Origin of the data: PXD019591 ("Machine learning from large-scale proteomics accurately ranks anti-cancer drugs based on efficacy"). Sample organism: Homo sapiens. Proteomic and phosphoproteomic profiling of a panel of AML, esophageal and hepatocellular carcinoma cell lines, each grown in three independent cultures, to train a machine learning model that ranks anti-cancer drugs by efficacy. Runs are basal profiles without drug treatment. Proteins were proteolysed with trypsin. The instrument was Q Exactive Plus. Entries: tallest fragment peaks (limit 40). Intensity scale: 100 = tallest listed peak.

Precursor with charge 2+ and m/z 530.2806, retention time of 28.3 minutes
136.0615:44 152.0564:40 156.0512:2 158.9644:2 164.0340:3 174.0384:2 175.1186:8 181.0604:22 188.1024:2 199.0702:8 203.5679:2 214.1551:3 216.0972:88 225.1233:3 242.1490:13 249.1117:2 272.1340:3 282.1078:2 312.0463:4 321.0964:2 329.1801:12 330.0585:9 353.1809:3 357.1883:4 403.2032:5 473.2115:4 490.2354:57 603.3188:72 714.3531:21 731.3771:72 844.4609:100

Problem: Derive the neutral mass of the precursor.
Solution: A neutral mass of 1058.547 Da follows from (m/z − 1.00728) × 2.

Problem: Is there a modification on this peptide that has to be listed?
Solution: Nope.

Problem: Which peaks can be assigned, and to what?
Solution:
- y1, 175.1186
- y3, 403.2032
- y4, 490.2354
- y5, 603.3188
- y6, 731.3771
- y7, 844.4609
- b2, 216.0972
- b3, 329.1801
- y2-NH3, 272.1340
- y4-NH3, 473.2115
- y6-NH3, 714.3531
- y6-H2O^2+, 357.1883
- b2-NH3, 199.0702
- a2, 188.1024
- internal QL-CO, 214.1551
- internal QL, 242.1490

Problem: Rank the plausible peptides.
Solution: SQLQISNNR (0.99)

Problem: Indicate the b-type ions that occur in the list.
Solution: b2 and b3.

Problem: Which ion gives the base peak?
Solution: Peak m/z 844.4609 -> y7: the last 7 residues (LQISNNR), charge 1+.

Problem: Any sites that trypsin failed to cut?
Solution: Count: 0.